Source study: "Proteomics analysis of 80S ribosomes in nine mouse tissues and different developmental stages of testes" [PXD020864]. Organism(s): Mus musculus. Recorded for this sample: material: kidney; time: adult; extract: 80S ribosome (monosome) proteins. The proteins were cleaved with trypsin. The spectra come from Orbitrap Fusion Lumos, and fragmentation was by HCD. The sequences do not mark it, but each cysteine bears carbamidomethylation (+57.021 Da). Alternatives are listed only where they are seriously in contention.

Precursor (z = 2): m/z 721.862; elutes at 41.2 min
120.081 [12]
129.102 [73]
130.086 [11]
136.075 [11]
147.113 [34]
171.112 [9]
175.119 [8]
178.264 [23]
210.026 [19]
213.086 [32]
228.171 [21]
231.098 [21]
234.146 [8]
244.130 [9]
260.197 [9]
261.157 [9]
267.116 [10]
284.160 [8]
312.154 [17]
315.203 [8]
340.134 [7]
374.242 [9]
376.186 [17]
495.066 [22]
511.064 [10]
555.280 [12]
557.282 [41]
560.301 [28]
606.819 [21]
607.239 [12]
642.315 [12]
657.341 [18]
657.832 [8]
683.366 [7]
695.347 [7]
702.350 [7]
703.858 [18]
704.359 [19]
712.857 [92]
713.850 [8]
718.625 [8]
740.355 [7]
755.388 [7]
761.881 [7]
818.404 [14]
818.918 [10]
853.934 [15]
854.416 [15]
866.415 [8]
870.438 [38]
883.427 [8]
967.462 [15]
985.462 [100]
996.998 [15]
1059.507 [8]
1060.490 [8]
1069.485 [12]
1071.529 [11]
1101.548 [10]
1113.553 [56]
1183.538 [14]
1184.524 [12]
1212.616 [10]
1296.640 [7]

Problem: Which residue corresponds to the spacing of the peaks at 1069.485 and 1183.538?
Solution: The two peaks differ by 114.053; this matches asparagine (N), residue mass 114.043.

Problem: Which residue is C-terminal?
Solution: Lysine [K].

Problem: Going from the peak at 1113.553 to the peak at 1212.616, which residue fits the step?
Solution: The interval measures 99.063 and matches valine (V), residue mass 99.068.

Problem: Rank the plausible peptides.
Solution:
* ETVKDFYGENIK [99%]

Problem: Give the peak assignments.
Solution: imm F at 120.08, y1-H2O at 129.10, y1-NH3 at 130.09, imm Y at 136.08, y1 at 147.11, b2-H2O at 213.09, internal VK at 228.17, b2 at 231.10, internal KD at 244.13, y2 at 260.20, b3-H2O at 312.15, y3 at 374.24, b5-H2O at 555.28, y9²⁺ at 557.28, y5 at 560.30, y10²⁺ at 606.82, y11²⁺ at 657.34, b6-H2O at 702.35, p-H2O²⁺ at 712.86, y7 at 870.44, b7 at 883.43, y8-H2O at 967.46, y8 at 985.46, b9 at 1069.49, y9 at 1113.55, b10 at 1183.54, y10 at 1212.62, y11-NH3 at 1296.64

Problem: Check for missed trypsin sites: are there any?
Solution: 1 missed, following K4.

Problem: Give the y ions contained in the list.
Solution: y1, y2, y3, y5, y7, y8, y9, y10 and y11.

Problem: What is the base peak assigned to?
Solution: The identity of the m/z 985.462 peak is y8: the last 8 residues (DFYGENIK), charge 1+.

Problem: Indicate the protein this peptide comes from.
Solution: Aldehyde dehydrogenase family 3 member A2 (Aldh3a2, P47740), residues 263 to 274 (not unique: other genes encoding it, 2).